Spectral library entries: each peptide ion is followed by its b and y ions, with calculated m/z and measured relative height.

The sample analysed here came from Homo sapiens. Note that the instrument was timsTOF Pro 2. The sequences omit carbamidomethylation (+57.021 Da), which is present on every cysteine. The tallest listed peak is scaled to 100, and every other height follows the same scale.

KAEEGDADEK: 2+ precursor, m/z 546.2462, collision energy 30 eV
276.155 85 y2+
329.182 70 b3+
391.182 21 y3+
458.225 36 b4+
462.219 64 y4+
515.246 64 b5+
577.246 41 y5+
630.273 35 b6+
634.268 100 y6+
701.310 62 b7+
763.310 94 y7+
816.337 38 b8+
892.353 17 y8+
945.380 52 b9+
963.390 45 y9+

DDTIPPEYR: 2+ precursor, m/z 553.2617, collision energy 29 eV
231.061 13 b2+
332.109 23 b3+
338.182 9 y2+
445.193 3 b4+
542.246 10 b5+
564.278 14 y4+
661.330 100 y5+
774.414 2 y6+
875.462 2 y7+

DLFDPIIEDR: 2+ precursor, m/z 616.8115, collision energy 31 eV
229.118 16 b2+
376.187 14 b3+
419.188 18 y3+
491.214 24 b4+
532.273 18 y4+
588.266 10 b5+
645.357 34 y5+
742.409 100 y6+
814.435 13 b7+
857.436 62 y7+
1004.505 10 y8+

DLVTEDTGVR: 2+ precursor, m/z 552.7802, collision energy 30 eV
229.118 22 b2+
274.187 8 y2+
328.187 14 b3+
331.209 14 y3+
429.234 17 b4+
432.257 28 y4+
547.283 18 y5+
673.304 15 b6+
676.326 61 y6+
777.374 100 y7+
876.442 61 y8+

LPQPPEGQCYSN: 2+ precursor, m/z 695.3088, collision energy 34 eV
220.093 50 y2+
339.203 32 b3+
383.156 27 y3+
436.255 30 b4+
543.187 27 y4+
662.351 62 b6+
719.372 54 b7+
847.431 100 b8+
857.309 32 y7+
954.362 13 y8+
1007.461 28 b9+
1051.415 73 y9+
1170.525 13 b10+
1257.557 13 b11+

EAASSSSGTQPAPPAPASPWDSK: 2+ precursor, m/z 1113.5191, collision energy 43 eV
234.145 32 y2+
349.172 10 y3+
359.156 11 b4+
446.188 28 b5+
535.251 9 y4+
620.252 24 b7+
632.304 100 y5+
719.336 41 y6+
778.321 31 b9+
887.426 24 y8+
906.380 21 b10+
1074.470 29 b12+
1152.568 10 y11+
1339.612 12 b15+

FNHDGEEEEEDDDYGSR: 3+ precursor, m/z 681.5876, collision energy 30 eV
262.151 14 y2+
319.172 32 y3+
399.178 31 b3+
414.162 28 y7++
415.159 27 b7++
478.683 26 y8++
479.680 35 b8++
482.236 40 y4+
514.204 40 b4+
543.205 24 y9++
544.202 45 b9++
571.226 4 b5+
597.263 45 y5+
608.723 20 b10++
666.237 27 b11++
700.269 60 b6+
712.290 99 y6+
723.750 12 b12++
781.263 26 b13++
827.317 100 y7+
829.311 68 b7+
891.322 23 y15++
956.359 60 y8+
958.354 29 b8+
1085.402 4 y9+
1087.396 15 b9+
1214.444 4 y10+

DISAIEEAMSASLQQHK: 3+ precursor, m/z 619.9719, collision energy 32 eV
229.118 79 b2+
284.172 11 y2+
316.150 48 b3+
387.187 54 b4+
412.230 45 y3+
449.741 46 y8++
500.271 15 b5+
515.261 56 y9++
540.289 65 y4+
550.779 52 y10++
615.301 100 y11++
629.314 46 b6+
653.373 47 y5+
679.822 25 y12++
736.364 58 y13++
740.405 40 y6+
811.442 29 y7+
815.399 31 y15++
898.474 74 y8+
1029.515 44 y9+
1100.552 11 y10+
1358.637 46 y12+

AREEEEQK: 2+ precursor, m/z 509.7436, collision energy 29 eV
228.146 10 b2+
275.171 2 y2+
357.188 9 b3+
404.214 8 y3+
486.231 27 b4+
533.257 8 y4+
615.273 79 b5+
662.299 8 y5+
744.316 100 b6+
791.342 7 y6+
872.374 17 b7+

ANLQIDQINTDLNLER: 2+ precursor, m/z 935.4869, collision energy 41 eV
299.171 39 b3+
304.162 21 y2+
417.246 43 y3+
427.230 60 b4+
531.289 53 y4+
540.314 31 b5+
644.373 33 y5+
655.341 48 b6+
759.400 58 y6+
783.400 33 b7+
860.447 40 y7+
896.484 38 b8+
974.490 100 y8+
1010.527 23 b9+
1087.574 27 y9+
1111.574 7 b10+
1215.633 15 y10+
1330.660 9 y11+
1339.685 29 b12+
1443.744 7 y12+
1453.728 7 b13+

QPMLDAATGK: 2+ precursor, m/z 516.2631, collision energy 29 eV
305.182 54 y3+
376.219 59 y4+
447.256 34 y5+
562.283 100 y6+
675.367 25 y7+
806.408 26 y8+

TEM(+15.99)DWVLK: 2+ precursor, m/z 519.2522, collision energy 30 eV
231.098 12 b2+
260.197 60 y2+
359.265 31 y3+
378.133 22 b3+
545.345 100 y4+
660.372 30 y5+
679.239 9 b5+
778.308 31 b6+
807.407 21 y6+
936.450 18 y7+